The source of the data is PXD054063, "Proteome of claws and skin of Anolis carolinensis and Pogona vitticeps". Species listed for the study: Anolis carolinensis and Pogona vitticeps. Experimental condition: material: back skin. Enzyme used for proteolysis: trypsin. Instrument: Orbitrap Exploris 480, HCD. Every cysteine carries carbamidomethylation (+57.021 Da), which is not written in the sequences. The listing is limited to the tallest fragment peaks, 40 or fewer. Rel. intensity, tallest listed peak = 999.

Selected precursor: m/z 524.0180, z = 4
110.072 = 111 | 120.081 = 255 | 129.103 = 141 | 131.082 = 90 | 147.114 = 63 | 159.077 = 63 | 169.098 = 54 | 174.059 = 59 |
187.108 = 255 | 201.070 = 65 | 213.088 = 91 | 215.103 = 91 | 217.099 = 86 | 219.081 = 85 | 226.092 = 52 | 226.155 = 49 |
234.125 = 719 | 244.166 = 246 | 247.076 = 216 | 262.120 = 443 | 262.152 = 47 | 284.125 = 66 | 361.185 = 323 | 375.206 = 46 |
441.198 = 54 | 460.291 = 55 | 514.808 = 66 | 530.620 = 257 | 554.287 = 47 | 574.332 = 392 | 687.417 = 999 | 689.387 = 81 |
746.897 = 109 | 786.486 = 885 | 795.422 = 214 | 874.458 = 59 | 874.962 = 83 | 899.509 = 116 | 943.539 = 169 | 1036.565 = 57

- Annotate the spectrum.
  147.114 (y1 +K), 244.166 (y2 +P), 375.206 (y3 +M), 899.509 (y8), 1036.565 (y9 +H), 689.387 (y12 2+ +VEL), 746.897 (y13 2+ +D), 795.422 (y14 2+ +P), 530.620 (y14 3+), 874.458 (y16 2+ +SA), 247.076 (b2 +MD), 129.103 (y1-H2O), 226.155 (y2-H2O), 219.081 (a2), 284.125 (internal APD), 441.198 (internal PDVE), 554.287 (internal PDVEL), 110.072 (imm(H)), 874.962 (y16 2+ isotope)

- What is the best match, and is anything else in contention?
  - MDVSAPDVELHGPELKMPK | firm, 99%

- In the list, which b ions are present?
  b2.

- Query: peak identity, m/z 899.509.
  m/z: 899.509 | Ion: y8 | Description: the last 8 residues (GPELKMPK), charge 1+

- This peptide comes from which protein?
  Neuroblast differentiation-associated protein AHNAK (AHNAK, A0ABM5F573, Pogona vitticeps), residues 1333 to 1351.